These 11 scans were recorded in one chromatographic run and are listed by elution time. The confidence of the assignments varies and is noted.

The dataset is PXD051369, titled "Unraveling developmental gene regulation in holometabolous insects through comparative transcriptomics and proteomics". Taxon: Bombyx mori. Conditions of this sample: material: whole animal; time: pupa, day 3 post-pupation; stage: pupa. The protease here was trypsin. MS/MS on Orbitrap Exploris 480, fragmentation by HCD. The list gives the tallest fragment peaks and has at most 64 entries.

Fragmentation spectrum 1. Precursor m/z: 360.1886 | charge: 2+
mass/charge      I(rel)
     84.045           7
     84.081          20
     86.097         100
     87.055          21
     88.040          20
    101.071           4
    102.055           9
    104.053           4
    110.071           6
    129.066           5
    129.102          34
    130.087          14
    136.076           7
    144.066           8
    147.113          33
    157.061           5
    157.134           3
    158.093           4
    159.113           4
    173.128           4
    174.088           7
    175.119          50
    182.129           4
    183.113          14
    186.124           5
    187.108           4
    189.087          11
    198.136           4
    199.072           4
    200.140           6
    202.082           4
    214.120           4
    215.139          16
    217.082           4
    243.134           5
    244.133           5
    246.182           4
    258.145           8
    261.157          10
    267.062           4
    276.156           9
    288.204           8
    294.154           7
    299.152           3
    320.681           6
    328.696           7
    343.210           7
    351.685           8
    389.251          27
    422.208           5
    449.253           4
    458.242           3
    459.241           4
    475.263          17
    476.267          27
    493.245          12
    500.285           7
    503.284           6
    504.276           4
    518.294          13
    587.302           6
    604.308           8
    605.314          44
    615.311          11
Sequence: [Acetyl]-SSGGKNK
Match confidence: moderate, 70%
Alternatives: other, very weak, 30%
Ions assigned: 84.081 (imm(K-NH3)); 87.055 (imm(N)); 102.055 (a1+); 129.102 (y1-H2O+); 130.087 (y1-NH3+); 147.113 (y1+); 189.087 (a2+); 199.072 (b2-H2O+); 217.082 (b2+); 244.133 (y2-NH3+); 261.157 (y2+); 389.251 (y3+)

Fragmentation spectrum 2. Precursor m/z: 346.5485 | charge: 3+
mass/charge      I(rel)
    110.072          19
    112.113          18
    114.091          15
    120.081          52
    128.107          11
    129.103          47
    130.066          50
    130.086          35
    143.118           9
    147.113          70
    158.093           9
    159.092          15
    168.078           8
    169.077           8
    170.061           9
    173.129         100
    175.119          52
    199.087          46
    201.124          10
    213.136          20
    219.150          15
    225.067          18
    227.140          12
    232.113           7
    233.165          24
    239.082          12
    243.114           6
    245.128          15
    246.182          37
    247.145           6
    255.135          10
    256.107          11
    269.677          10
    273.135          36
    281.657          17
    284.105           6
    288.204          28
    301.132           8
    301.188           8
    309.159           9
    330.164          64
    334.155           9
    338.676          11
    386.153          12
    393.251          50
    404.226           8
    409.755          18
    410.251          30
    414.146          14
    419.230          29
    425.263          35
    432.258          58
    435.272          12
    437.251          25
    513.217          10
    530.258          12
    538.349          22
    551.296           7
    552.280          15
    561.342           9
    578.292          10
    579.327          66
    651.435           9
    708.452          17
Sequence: TVQGLLHIR isolated at M+1
Match confidence: very strong, 99%
Molecular formula: C46H81N15O12
Matched intensity: 25%
Protein match: Alpha-N-acetylglucosaminidase (A0A8R2HRE7)
Location: 73-81
Ions assigned: 110.072 (imm(H)); 158.093 (y1-NH3+); 173.129 (a2+); 175.119 (y1+); 201.124 (b2+); 213.136 (y3++); 269.677 (y4++); 288.204 (y2+); 301.188 (a3+); 410.251 (y7-NH3++); 425.263 (y3+); 538.349 (y4+); 651.435 (y5+); 708.452 (y6+)

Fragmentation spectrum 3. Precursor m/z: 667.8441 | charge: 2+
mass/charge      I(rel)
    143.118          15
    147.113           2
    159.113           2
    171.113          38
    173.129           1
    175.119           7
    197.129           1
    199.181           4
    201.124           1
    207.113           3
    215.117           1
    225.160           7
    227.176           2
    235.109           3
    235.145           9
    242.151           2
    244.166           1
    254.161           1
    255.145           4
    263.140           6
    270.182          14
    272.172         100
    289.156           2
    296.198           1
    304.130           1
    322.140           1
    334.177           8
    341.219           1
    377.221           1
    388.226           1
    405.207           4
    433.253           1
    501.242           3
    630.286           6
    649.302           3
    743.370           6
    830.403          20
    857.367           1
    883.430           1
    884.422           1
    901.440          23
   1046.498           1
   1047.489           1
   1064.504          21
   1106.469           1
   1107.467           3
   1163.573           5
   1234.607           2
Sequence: VAVYASLENDPR isolated at M+1
Match confidence: very strong, 99%
Molecular formula: C58H92N16O20
Matched intensity: 87%
Ions assigned: 143.118 (a2+); 171.113 (b2+); 173.129 (int SL-CO); 175.119 (y1+); 201.124 (int SL); 207.113 (int YA-CO); 235.109 (int YA); 235.145 (int VY-CO); 254.161 (y2-H2O+); 255.145 (y2-NH3+); 263.140 (int VY); 270.182 (b3+); 272.172 (y2+); 304.130 (int YAS-H2O); 322.140 (int YAS); 334.177 (int AVY); 501.242 (y4+); 630.286 (y5+); 743.370 (y6+); 830.403 (y7+); 883.430 (y8-H2O+); 901.440 (y8+); 1046.498 (y9-H2O+); 1064.504 (y9+); 1163.573 (y10+); 1234.607 (y11+)

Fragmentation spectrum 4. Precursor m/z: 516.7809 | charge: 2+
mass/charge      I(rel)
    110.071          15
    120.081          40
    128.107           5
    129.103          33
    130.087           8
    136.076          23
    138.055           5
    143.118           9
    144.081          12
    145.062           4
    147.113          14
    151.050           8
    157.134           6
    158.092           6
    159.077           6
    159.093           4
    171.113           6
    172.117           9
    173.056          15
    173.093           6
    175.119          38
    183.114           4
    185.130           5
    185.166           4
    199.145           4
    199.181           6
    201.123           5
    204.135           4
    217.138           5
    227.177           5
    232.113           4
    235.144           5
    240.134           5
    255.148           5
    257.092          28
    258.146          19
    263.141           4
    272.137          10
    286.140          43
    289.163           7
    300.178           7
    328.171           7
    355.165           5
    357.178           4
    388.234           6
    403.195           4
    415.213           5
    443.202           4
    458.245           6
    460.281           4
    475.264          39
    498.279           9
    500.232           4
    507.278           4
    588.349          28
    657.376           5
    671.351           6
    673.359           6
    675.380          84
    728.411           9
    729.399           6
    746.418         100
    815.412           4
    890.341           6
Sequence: DGLASLSVNR isolated at M+1
Match confidence: very strong, 99%
Molecular formula: C42H74N14O16
Matched intensity: 57%
Protein match: Vitellogenin domain-containing protein (A0A8R2AMY0)
Location: 1157-1166
Ions assigned: 143.118 (int GL-CO); 145.062 (a2+); 157.134 (int LA-CO); 158.092 (y1-NH3+); 159.077 (int AS); 171.113 (int GL); 173.056 (b2+); 175.119 (y1+); 183.114 (int SL-H2O); 185.130 (int LA); 201.123 (int SL); 258.146 (a3+); 272.137 (y2-NH3+); 286.140 (b3+); 289.163 (y2+); 357.178 (b4+); 388.234 (y3+); 475.264 (y4+); 507.278 (p-H2O++); 588.349 (y5+); 657.376 (y6-H2O+); 675.380 (y6+); 728.411 (y7-H2O+); 746.418 (y7+)

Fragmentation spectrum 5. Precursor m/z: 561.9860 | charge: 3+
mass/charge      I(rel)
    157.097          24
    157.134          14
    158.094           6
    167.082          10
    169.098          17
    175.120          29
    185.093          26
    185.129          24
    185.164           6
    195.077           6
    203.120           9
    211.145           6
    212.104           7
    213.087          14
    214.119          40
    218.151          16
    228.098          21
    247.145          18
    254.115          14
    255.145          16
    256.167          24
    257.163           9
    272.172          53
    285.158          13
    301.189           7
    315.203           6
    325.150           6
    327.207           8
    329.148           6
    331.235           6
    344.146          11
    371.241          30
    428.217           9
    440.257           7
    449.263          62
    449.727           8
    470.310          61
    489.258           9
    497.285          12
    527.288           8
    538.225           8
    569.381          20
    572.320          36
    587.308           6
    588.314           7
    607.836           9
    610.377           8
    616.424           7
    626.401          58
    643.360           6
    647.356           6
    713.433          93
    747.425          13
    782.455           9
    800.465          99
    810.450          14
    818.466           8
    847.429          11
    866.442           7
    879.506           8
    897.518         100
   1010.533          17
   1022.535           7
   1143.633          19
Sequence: AAAALAAPDLAHLHNVK isolated at M+1
Match confidence: strong, 90%
Molecular formula: C75H123N23O21
Matched intensity: 14%
Ions assigned: 214.119 (b3+); 257.163 (a4+); 285.158 (b4+); 497.285 (y4+); 572.320 (y10++); 607.836 (y11++); 610.377 (y5+); 643.360 (y12++); 747.425 (y6+); 818.466 (y7+); 1143.633 (y10+)

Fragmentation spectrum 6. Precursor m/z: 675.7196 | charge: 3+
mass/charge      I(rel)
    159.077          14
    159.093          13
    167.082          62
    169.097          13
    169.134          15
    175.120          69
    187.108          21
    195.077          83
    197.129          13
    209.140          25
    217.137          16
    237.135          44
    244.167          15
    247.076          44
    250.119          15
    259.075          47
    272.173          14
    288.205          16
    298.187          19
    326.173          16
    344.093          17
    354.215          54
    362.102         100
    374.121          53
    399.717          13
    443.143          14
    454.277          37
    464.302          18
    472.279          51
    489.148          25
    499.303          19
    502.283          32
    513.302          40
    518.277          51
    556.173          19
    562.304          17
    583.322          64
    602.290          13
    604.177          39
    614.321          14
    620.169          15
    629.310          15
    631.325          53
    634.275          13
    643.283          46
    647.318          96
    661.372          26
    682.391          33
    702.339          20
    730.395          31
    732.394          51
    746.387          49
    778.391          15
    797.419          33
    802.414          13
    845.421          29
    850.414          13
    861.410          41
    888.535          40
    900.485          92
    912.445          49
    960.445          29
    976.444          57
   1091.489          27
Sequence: KVHVPVEVHVPAPYPVEK isolated at M+1
Match confidence: moderate, 75%
Alternatives: other, very weak, 25%
Ions assigned: 272.173 (b5-H2O++); 464.302 (b4+); 472.279 (y4+); 513.302 (b9++); 732.394 (y6+); 888.535 (b8+); 900.485 (y8+)

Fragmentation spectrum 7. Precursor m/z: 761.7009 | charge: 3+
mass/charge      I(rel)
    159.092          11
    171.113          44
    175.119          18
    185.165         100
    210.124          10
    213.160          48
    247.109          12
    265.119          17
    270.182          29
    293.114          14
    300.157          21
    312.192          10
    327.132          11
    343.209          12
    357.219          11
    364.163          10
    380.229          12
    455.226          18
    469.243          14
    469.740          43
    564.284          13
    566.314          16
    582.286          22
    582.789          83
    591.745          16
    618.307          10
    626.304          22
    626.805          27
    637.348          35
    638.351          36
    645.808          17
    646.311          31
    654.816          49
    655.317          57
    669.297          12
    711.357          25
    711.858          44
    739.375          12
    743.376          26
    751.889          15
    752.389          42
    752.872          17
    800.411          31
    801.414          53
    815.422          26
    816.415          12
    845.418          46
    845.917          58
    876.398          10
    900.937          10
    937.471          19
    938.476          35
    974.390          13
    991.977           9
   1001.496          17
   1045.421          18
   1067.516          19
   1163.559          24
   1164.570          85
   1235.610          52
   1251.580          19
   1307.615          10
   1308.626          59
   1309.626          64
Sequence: GIEYEPDNKPHWGTGAWPAR isolated at M+2
Match confidence: strong, 90%
Molecular formula: C104H145N29O30
Matched intensity: 19%
Protein match: Myofilin variant A (778476, A0A8R2C704)
Location: 177-196
Ions assigned: 159.092 (imm(W)); 171.113 (b2+); 175.119 (y1+); 300.157 (b3+); 343.209 (y3+); 618.307 (y11++); 739.375 (y13++); 815.422 (y8+); 845.418 (y15++); 845.917 (y15++ iso1); 900.937 (y16-H2O++); 1001.496 (y9+); 1235.610 (y11+)

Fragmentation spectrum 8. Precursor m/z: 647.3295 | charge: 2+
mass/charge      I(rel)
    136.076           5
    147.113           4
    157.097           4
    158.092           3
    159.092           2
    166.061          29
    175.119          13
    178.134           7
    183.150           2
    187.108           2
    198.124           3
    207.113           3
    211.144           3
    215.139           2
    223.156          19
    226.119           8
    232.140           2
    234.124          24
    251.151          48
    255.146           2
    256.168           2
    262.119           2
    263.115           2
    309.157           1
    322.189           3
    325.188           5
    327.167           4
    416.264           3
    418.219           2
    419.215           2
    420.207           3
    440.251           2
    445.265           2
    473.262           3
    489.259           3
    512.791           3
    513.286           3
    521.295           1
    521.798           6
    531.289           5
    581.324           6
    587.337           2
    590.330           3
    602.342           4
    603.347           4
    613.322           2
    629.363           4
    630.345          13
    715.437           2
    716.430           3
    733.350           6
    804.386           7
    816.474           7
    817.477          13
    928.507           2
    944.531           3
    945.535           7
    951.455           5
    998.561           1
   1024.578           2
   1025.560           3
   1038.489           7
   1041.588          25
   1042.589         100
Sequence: GVVSFASN[Deamidated]DLAGR
Match confidence: strong, 90%
Molecular formula: C55H88N16O20
Matched intensity: 13%
Ions assigned: 157.097 (b2+); 158.092 (y1-NH3+); 175.119 (y1+); 232.140 (y2+); 256.168 (b3+); 325.188 (b4-H2O+); 416.264 (y4+); 531.289 (y5+); 733.350 (y7+); 804.386 (y8+); 951.455 (y9+); 1038.489 (y10+)

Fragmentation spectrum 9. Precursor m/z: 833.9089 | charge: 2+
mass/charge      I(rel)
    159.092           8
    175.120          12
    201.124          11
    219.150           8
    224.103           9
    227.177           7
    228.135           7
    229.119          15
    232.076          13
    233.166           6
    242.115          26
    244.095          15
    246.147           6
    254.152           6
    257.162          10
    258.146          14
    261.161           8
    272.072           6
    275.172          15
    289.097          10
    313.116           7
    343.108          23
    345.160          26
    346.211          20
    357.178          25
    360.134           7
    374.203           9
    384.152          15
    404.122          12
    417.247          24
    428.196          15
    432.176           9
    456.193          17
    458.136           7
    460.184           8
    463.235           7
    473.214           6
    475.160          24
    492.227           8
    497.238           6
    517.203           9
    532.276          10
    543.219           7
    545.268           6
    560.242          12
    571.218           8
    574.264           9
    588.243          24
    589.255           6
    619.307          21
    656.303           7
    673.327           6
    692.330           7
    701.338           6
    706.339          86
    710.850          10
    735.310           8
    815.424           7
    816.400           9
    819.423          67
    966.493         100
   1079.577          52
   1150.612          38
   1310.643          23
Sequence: IDQC[Carbamidomethyl]ALFISSDAAQK
Match confidence: moderate, 75%
Alternatives: other, very weak, 25%
Ions assigned: 201.124 (a2+); 229.119 (b2+); 232.076 (int C[Carbamidomethyl]A); 233.166 (int LF-CO); 244.095 (int DQ); 257.162 (y2-H2O+); 258.146 (y2-NH3+); 261.161 (int LF); 275.172 (y2+); 289.097 (int QC[Carbamidomethyl]); 345.160 (y7-NH3++); 346.211 (y3+); 357.178 (b3+); 360.134 (int QC[Carbamidomethyl]A); 404.122 (int DQC[Carbamidomethyl]); 417.247 (y4+); 475.160 (int DQC[Carbamidomethyl]A); 492.227 (int C[Carbamidomethyl]ALF); 517.203 (b4+); 532.276 (y5+); 571.218 (b5-NH3+); 588.243 (b5+); 619.307 (y6+); 701.338 (b6+); 706.339 (y7+); 710.850 (y13-H2O++); 819.423 (y8+); 966.493 (y9+); 1079.577 (y10+); 1150.612 (y11+); 1310.643 (y12+)

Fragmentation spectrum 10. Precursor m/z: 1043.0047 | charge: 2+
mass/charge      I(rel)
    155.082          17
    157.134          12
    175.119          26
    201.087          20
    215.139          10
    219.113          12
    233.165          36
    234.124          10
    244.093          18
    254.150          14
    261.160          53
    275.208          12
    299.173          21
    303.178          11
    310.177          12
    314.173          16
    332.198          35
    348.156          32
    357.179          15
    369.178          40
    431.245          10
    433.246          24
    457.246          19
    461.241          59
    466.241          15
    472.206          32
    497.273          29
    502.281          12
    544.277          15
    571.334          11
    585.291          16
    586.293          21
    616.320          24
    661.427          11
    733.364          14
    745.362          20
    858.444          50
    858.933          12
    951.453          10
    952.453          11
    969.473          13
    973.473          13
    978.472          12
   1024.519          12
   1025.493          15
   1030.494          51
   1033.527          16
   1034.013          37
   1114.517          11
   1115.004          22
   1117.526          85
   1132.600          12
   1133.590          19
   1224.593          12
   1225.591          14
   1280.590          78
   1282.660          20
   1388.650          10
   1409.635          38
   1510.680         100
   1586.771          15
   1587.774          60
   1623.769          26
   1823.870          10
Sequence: IFAEITEYSGDLENAQQR isolated at M+1
Match confidence: very strong, 99%
Molecular formula: C90H138N24O33
Matched intensity: 57%
Protein match: Apoptosis inhibitor 5 (A0A8R2QWN3)
Location: 299-316
Ions assigned: 175.119 (y1+); 201.087 (int AE); 215.139 (int IT); 219.113 (int FA); 233.165 (a2+); 244.093 (int EN); 261.160 (b2+); 303.178 (y2+); 314.173 (int AEI); 332.198 (b3+); 348.156 (int FAE); 357.179 (int LEN); 433.246 (a4+); 461.241 (b4+); 472.206 (int DLEN); 616.320 (y5+); 745.362 (y6+); 858.444 (y7+); 973.473 (y8+); 1030.494 (y9+); 1117.526 (y10+); 1280.590 (y11+); 1409.635 (y12+); 1510.680 (y13+); 1623.769 (y14+)

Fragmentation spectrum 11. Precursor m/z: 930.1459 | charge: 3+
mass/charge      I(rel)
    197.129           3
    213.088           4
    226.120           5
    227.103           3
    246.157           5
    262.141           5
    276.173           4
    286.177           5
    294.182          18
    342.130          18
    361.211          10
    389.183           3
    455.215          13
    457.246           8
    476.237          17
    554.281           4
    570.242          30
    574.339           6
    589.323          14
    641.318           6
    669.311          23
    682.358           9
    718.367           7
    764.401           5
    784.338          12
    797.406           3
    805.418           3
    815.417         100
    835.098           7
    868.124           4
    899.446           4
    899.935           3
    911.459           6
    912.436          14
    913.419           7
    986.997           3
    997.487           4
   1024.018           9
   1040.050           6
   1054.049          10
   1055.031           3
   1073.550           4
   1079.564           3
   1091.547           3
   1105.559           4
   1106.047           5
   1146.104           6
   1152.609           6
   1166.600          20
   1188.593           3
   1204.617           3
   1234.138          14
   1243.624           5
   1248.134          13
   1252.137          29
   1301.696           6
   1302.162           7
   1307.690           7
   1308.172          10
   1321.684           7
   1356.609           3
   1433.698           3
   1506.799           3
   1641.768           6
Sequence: LTESEAALVQQLAGLQSEAAAHAHDAR isolated at M+1
Match confidence: very weak, 30%
Alternatives: other, moderate, 70%
Ions assigned: 197.129 (b2-H2O+); 246.157 (y2+); 797.406 (b8-H2O+); 815.417 (b8+); 986.997 (y19++); 1105.559 (y22-H2O++); 1106.047 (y22-NH3++); 1152.609 (b11-H2O+); 1433.698 (y14+); 1506.799 (b15-H2O+)